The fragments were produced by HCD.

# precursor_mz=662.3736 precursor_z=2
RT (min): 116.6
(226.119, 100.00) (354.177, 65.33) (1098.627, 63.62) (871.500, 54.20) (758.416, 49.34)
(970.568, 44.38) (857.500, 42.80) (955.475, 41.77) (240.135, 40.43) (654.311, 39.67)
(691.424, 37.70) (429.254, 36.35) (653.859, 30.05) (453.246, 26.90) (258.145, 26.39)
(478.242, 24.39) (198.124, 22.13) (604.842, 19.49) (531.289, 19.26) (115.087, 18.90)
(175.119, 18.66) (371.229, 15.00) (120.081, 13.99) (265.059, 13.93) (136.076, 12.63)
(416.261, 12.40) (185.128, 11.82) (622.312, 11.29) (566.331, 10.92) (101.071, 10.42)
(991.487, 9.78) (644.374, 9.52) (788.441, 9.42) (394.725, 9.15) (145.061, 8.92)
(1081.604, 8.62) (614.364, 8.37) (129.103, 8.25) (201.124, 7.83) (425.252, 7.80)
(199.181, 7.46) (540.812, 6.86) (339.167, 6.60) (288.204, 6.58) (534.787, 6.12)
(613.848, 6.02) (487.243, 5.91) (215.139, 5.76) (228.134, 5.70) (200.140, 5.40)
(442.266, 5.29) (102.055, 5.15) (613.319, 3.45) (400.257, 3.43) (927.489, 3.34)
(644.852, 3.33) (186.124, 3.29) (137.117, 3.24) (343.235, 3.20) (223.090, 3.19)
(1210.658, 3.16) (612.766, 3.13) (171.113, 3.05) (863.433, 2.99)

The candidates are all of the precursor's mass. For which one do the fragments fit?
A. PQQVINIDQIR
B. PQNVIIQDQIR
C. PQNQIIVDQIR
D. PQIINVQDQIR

Answer: A, PQQVINIDQIR.

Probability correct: 99%
Fragment ions: Q immonium at 101.071; y1 at 175.119; a2 at 198.124; internal QV-CO at 200.140; b2 at 226.119; internal QV at 228.134; y2 at 288.204; b3 at 354.177; y3 at 416.261; a4 at 425.252; b4 at 453.246; y4 at 531.289; y9-H2O++ at 540.812; b5 at 566.331; y10-H2O++ at 604.842; y10++ at 613.848; y5 at 644.374; p-NH3++ at 653.859; y6 at 758.416; y7 at 871.500; y8 at 970.568; y9-NH3 at 1081.604; y9 at 1098.627